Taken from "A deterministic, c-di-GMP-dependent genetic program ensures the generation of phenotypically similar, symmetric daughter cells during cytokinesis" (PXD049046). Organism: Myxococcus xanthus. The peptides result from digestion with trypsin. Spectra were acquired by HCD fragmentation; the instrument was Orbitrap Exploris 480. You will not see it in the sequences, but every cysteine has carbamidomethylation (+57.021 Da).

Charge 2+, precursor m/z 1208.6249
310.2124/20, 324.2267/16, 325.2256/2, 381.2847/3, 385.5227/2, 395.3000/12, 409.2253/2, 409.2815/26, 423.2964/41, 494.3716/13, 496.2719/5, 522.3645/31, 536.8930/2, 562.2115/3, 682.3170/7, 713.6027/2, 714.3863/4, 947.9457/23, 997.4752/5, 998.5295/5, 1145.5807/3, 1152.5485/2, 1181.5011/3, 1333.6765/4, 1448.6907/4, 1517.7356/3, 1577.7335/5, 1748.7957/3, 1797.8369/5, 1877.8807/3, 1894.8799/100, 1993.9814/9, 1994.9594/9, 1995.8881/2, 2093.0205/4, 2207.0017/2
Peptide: LPIVVPGYEDSTFGNIFASYVK
Conf.: confident, 99%
Calculated mass: 2415.2362 Da
Matched intensity: 88%
Bonds covered: 11 of 21
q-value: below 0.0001
Precursor neutral mass: 2415.235 Da
Order not shown by the fragments: L1-I3, G7-Y8, S11-T12, G14-I16, F17-A18, S19-K22
Marked peaks: 496.2719 y4, 714.3863 y6, 998.5295 y9, 1145.5807 y10, 1333.6765 y12, 1448.6907 y13, 1577.7335 y14, 1797.8369 y16, 1894.8799 y17, 947.9457 y17(2+), 1993.9814 y18, 997.4752 y18(2+), 2093.0205 y19, 324.2267 b3, 423.2964 b4, 522.3645 b5, 1877.8807 y17-17, 395.3000 a4, 494.3716 a5, 310.2124 internal PIV, 409.2815 internal PIVV, 562.2115 internal PGYED